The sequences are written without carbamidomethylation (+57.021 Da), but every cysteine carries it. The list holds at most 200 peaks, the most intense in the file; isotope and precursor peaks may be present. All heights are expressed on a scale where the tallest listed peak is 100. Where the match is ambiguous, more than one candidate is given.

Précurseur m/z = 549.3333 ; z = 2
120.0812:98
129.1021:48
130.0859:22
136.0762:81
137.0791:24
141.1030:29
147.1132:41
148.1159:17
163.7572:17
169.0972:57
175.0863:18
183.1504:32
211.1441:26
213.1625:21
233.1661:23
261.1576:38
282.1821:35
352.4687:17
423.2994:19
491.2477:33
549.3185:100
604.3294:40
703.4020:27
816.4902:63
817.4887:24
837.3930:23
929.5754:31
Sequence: APIIVITENK (99%)
Modifications: none
Molecular formula: C50H88N12O15
Calculated monoisotopic mass: 1096.6492 Da
Precursor error: +2.6 ppm
Intensity explained: 58%
Cleavages seen: 7 of 9
Ion assignments: 147.1132 is y1 | 261.1576 is y2 | 491.2477 is y4 | 604.3294 is y5 | 703.4020 is y6 | 816.4902 is y7 | 929.5754 is y8 | 169.0972 is b2 | 282.1821 is b3 | 129.1021 is y1-H2O | 130.0859 is y1-NH3 | 141.1030 is a2 | 183.1504 is internal PI-CO | 211.1441 is internal PI | 213.1625 is internal IV | 423.2994 is internal PIIV | 817.4887 is y7 isotope

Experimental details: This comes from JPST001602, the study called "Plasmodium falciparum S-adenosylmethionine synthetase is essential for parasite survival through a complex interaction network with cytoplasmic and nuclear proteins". Conditions of this sample: organism: Plasmodium falciparum; strain: NF54; extract: streptavidin pull-down of biotinylated proteins; method: nanoLC-MS/MS Orbitrap Exploris 480 DDA positive mode. The digestion used trypsin. Fragmentation: HCD.